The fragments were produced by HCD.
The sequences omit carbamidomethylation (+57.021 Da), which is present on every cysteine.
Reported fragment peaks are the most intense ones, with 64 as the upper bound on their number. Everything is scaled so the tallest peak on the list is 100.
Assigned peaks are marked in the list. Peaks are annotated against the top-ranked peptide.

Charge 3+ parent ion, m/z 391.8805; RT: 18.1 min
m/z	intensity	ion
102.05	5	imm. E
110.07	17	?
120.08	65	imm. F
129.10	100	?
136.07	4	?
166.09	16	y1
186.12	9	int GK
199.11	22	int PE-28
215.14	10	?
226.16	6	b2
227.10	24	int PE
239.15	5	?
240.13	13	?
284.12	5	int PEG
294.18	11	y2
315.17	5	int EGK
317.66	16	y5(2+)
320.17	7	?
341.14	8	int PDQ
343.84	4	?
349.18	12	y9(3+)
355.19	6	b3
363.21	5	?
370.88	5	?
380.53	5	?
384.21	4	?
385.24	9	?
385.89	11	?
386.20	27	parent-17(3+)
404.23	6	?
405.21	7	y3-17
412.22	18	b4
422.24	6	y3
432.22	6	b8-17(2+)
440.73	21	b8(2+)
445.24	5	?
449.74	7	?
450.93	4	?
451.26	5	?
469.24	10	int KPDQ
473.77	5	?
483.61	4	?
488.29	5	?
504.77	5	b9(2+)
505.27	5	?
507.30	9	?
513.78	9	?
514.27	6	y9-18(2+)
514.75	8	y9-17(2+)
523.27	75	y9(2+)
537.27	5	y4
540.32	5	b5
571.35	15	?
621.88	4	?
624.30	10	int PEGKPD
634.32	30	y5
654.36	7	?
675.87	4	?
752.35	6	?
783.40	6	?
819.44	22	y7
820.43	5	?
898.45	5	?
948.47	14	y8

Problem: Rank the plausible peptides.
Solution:
1. KPEGKPDQKF [very high]